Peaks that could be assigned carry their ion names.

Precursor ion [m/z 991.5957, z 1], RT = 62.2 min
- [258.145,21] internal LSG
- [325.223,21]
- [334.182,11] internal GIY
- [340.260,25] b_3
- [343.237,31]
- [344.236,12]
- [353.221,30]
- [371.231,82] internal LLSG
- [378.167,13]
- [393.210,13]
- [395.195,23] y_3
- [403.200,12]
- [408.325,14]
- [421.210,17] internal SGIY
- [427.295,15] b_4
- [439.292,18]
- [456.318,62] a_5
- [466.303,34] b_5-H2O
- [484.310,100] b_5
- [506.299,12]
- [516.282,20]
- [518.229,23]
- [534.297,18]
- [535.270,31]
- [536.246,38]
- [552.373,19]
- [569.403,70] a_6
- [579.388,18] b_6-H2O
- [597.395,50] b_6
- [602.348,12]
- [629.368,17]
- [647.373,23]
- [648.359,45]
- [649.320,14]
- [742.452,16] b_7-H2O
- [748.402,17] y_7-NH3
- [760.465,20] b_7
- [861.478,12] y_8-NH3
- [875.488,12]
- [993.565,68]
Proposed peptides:
  ILLSGIYNV [99%]
Mods: none; Molecular formula: C47H78N10O13; Monoisotopic mass: 990.5750 Da; Error: +13.6 ppm; Measured neutral mass: 990.588 Da; Residues the ladder does not order: N8-V9

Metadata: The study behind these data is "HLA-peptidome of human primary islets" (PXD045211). This sample is of Homo sapiens origin. Islets lysed by bead beating in IGEPAL buffer; HLA-I complexes immunoprecipitated with W6/32 beads, peptides acid-eluted, 5 kDa filtered, C18 cleaned; nanoElute Aurora C18 60 min gradient on timsTOF SCP, DDA-PASEF. Sample details: material: pancreatic islets; clinical group: non-diabetic donor; treatment: none (untreated); extract: HLA class I-bound peptides (W6/32 immunoprecipitation). Which protease was used? None; the peptides were measured undigested. Tandem mass spectra were obtained on timsTOF SCP.